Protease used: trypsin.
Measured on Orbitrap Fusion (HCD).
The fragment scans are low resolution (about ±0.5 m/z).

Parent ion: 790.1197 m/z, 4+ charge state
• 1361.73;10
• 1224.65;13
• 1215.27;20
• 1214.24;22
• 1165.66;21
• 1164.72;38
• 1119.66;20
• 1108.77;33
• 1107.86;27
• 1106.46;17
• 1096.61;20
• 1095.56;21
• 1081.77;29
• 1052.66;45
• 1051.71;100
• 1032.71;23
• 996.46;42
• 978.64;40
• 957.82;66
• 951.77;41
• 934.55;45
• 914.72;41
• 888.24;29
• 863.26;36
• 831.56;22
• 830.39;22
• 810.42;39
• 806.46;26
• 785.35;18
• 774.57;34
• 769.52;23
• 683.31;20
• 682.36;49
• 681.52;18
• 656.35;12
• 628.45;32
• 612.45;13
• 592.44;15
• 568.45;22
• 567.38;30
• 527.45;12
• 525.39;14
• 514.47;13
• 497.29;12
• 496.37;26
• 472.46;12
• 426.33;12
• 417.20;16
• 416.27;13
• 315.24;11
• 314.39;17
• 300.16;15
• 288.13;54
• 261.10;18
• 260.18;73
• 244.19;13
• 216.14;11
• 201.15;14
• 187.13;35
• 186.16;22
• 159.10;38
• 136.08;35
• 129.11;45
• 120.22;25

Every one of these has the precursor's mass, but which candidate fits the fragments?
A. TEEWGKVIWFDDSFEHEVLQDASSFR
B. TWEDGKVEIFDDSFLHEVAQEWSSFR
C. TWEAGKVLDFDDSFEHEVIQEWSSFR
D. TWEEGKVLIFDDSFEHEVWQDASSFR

D, which is TWEEGKVLIFDDSFEHEVWQDASSFR. Number of matched b and y ions: 11 for A, 9 for B, 9 for C and 24 for D.

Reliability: high, 99%
Annotated peaks: 120.22 -> imm(F), 159.10 -> imm(W), 260.18 -> a2, 288.13 -> b2, 417.20 -> b3, 472.46 -> b8++, 496.37 -> y4, 497.29 -> y4 iso1, 567.38 -> y5, 681.52 -> y11++, 682.36 -> y6, 683.31 -> y6 iso1, 810.42 -> y7, 830.39 -> b7, 863.26 -> y14++, 888.24 -> b22+++, 914.72 -> y23+++, 957.82 -> y24+++, 996.46 -> y8, 1051.71 -> y17++, 1081.77 -> b18++, 1095.56 -> y9, 1107.86 -> y18++, 1164.72 -> y19++, 1214.24 -> y20++, 1224.65 -> y10, 1361.73 -> y11